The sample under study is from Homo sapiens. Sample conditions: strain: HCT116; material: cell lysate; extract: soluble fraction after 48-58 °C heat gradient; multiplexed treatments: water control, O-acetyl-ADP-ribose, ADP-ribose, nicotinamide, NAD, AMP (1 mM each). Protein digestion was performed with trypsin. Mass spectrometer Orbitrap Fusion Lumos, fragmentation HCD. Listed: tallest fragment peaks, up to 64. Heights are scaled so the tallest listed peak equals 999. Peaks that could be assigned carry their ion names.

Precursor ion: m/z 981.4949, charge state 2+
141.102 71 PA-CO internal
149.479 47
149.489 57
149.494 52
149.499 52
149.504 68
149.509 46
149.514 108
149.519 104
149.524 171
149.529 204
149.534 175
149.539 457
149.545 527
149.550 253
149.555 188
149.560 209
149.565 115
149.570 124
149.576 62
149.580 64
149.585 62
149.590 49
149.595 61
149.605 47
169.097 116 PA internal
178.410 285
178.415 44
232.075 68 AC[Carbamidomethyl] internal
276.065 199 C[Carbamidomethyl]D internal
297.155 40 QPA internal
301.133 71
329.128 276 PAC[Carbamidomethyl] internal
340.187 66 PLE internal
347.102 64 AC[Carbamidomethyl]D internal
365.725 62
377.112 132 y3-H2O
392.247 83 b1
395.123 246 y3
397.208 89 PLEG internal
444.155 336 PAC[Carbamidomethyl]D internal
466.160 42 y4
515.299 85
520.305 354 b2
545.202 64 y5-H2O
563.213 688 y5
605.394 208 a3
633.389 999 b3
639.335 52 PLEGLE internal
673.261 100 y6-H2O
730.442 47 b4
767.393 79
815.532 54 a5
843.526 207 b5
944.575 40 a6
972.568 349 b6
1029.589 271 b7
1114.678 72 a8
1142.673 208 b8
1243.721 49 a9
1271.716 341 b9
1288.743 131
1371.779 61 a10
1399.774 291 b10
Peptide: [TMTpro]-SQLPLEGLEQPAC[Carbamidomethyl]DT
Confidence: near certain
Other candidates: none close
PTMs: a TMTpro tag on the N-terminus and carbamidomethylation on C13
Elemental formula: C77[13C]7H137N19[15N]2O30S
Monoisotopic mass: 1960.9736 Da
Precursor error: +0.8 ppm
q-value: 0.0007
Precursor neutral mass: 1960.975 Da